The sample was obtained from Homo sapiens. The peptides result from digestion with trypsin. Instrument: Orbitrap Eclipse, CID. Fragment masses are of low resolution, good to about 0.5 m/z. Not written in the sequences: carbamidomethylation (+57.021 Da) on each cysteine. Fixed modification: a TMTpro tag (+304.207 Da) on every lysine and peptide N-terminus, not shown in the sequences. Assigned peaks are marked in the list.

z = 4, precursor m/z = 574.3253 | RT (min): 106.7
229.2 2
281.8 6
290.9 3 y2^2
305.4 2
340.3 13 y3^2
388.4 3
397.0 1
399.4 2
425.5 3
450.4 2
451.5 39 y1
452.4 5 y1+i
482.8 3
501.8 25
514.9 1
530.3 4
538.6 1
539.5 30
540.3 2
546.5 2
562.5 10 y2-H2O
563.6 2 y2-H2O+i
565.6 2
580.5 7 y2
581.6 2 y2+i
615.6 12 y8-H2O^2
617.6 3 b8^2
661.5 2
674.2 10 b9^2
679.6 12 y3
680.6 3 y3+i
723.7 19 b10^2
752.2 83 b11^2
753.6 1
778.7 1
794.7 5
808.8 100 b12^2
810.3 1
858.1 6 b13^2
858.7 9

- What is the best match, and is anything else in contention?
  YGEGHQAWIVGIVEK (prob. 99%)

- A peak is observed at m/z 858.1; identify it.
  m/z 858.1: b13^2, the first 13 residues (YGEGHQAWIVGIV), charge 2+.

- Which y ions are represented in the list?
  y1, y2 and y3.